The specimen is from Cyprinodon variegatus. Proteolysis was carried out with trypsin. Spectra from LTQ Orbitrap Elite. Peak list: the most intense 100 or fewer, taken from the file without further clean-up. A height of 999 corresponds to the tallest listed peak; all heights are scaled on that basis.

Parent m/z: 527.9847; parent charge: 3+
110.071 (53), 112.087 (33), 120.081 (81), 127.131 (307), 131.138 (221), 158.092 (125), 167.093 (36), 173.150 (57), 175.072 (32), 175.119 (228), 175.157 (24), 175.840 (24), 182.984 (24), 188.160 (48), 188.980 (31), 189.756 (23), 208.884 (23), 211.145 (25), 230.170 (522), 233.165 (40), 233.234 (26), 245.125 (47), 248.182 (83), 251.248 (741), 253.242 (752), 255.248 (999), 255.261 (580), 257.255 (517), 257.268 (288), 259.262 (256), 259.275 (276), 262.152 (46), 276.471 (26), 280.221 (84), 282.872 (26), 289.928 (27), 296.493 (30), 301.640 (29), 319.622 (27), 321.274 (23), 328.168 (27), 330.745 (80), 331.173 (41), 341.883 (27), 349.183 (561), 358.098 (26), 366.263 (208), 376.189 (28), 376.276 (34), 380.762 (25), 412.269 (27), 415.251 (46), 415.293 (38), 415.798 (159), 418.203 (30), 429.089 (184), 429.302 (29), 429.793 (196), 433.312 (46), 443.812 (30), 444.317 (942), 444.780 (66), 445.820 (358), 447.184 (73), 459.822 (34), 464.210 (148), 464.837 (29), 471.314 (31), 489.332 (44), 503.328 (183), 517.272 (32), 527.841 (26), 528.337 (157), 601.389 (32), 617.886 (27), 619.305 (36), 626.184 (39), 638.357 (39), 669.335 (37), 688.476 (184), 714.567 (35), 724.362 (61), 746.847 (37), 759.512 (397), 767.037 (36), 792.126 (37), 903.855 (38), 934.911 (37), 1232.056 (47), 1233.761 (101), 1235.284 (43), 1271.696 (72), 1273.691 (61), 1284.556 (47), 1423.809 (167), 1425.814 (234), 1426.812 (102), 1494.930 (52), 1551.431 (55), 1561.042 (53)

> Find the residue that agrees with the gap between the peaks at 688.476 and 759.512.
A residue mass of 71.037, that of alanine (A), matches the observed gap of 71.036.

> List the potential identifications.
(+229.16)-K(+229.16)TAVFIN(+0.98)SSR
P(correct): 99%

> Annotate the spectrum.
imm. R-NH3 = 112.087 | imm. F = 120.081 | reporter ion = 127.131 | reporter ion = 131.138 | y1-NH3 = 158.092 | y1 = 175.119 | whole tag = 230.170 | y2-NH3 = 245.125 | y2 = 262.152 | y3-H2O = 331.173 | y3 = 349.183 | int. FIN(+0.98) = 376.189 | b4++ = 429.793 | y4-NH3 = 447.184 | y4 = 464.210 | b5++ = 503.328 | b2 = 688.476 | y6 = 724.362 | b3 = 759.512 | b7 = 1233.761

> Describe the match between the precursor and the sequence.
Calculation gives m/z 527.9837, hence an error of +1.9 ppm.

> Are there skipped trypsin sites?
The count is 1, after K1.